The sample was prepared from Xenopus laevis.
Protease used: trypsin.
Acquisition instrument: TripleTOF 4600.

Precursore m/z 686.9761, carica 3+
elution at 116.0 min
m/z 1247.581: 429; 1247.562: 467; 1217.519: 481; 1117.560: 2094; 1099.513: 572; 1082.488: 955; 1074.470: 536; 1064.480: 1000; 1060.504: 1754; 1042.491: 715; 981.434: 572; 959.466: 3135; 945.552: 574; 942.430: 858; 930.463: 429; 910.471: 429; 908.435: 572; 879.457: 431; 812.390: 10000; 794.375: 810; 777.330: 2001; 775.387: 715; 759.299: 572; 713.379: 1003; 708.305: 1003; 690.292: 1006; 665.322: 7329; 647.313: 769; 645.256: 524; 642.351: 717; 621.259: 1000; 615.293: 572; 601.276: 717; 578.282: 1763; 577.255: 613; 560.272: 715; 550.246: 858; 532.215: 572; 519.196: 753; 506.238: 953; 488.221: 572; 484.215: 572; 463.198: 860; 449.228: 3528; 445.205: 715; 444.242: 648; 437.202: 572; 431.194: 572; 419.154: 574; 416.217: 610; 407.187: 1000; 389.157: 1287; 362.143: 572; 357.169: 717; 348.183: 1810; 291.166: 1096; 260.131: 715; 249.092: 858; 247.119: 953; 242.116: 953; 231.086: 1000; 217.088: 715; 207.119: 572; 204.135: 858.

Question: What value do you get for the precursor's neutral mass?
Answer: Neutral mass: 2057.906 Da; formula: (m/z − 1.00728) × 3.

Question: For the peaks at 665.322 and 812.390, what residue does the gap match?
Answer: Subtraction gives 147.068, which matches the residue mass of phenylalanine (F) (147.068).

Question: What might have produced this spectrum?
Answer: SATM[+15.9949]VDSSFGTFFSETGSGK
Estimated probability: 0.99
Also possible: -

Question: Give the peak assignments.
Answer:
y8	812.390
y7	665.322
y5	449.228
y9	959.466
y15 2+	777.330
y4	348.183
y6	578.282
y10	1060.504
b4-H2O	389.157
y3	291.166
b7-H2O	690.292
b7	708.305
b6	621.259
b3-H2O	242.116
b5	506.238
y2	204.135
int. TM[+15.9949]	249.092
y11-H2O 2+	550.246
y9-NH3	942.430
y8-H2O	794.375
y7-H2O	647.313
y6-H2O	560.272
y10-H2O	1042.491
int. M[+15.9949]VD	362.143
b5-H2O	488.221
y11-H2O	1099.513
y12-NH3	1247.562

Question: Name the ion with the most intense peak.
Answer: Identity of m/z 812.390: y8 - the last 8 residues (FSETGSGK), charge 1+.

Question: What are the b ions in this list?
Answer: b5, b6 and b7.

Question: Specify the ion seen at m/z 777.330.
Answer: Identity of m/z 777.330: y15 2+ - the last 15 residues (DSSFGTFFSETGSGK), charge 2+.